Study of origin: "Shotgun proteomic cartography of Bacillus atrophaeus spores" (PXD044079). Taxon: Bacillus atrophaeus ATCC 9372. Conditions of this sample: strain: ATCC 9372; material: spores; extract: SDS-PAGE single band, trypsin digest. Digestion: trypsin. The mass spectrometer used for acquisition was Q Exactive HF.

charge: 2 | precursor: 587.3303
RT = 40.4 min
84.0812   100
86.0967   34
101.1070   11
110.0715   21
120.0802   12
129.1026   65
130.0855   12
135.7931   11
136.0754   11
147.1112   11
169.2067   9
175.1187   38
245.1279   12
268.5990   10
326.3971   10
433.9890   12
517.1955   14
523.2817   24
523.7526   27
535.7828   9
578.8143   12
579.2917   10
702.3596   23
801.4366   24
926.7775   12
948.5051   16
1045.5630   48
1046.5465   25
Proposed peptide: KPFVNYLHR, very high
PTMs: none | Molecular formula: C56H84N16O12 | Theoretical neutral mass: 1172.6455 Da | Backbone bonds with an ion: 4 of 8 | Protein: Oligoendopeptidase F (BATR1942_14395, A0ABN3ZHZ2) | Observed mass: 1172.646 Da | Residues the ladder does not order: V4-H8
What each peak is:
y(1): 175.1187
y(6): 801.4366
y(7): 948.5051
y(8): 1045.5630
y(8)(2+): 523.2817
a(1): 101.1070
precursor-NH3(2+): 578.8143
PF internal: 245.1279
immonium K-NH3: 84.0812
immonium L/I: 86.0967
immonium H: 110.0715
immonium F: 120.0802
immonium Y: 136.0754